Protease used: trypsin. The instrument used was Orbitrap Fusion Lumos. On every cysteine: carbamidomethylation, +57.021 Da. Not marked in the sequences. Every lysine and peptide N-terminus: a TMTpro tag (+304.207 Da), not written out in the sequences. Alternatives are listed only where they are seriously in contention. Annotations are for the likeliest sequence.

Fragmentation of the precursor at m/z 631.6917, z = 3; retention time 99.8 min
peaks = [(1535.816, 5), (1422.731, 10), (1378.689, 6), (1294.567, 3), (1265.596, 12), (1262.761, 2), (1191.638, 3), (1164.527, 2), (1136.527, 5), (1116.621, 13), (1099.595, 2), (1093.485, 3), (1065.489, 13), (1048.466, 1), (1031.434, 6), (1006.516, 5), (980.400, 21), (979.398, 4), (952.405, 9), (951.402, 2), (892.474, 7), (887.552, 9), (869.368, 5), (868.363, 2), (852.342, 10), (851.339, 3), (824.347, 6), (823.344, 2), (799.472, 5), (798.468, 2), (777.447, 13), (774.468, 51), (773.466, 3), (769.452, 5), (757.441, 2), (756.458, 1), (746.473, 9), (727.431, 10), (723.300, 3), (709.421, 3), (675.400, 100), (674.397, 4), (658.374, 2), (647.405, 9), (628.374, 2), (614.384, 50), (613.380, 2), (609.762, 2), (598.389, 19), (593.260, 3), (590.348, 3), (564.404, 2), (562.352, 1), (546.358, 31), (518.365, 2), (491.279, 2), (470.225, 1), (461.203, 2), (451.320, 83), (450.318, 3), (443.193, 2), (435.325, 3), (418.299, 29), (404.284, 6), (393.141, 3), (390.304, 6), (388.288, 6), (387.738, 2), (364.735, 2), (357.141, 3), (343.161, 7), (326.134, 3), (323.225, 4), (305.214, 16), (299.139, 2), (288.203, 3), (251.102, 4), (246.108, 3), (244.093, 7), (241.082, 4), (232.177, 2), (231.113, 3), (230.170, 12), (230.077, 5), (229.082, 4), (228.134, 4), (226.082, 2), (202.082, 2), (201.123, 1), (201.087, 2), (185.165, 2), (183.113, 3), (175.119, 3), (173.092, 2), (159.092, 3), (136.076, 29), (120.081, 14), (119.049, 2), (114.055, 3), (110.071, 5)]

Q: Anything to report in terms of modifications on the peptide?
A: No modification to report.

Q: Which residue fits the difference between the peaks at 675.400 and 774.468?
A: The residue mass of valine (V) is 99.068, which matches the gap of 99.068.

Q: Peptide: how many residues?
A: 10 residues long.

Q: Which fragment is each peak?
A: Y immonium at 136.076, int ND-CO at 202.082, int LN at 228.134, int ND at 230.077, tag ion at 305.214, int LND at 343.161, a1 at 390.304, int NDY at 393.141, b1 at 418.299, y1 at 451.320, a2 at 518.365, b2 at 546.358, y2 at 614.384, a3 at 647.405, b3-NH3 at 658.374, b3 at 675.400, a4 at 746.473, b4-H2O at 756.458, b4-NH3 at 757.441, b4 at 774.468, y3 at 777.447, b5 at 887.552, y4 at 892.474, y5 at 1006.516, b7-NH3 at 1099.595, b7 at 1116.621

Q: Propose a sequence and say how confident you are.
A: LQEVLNDYYK, 99%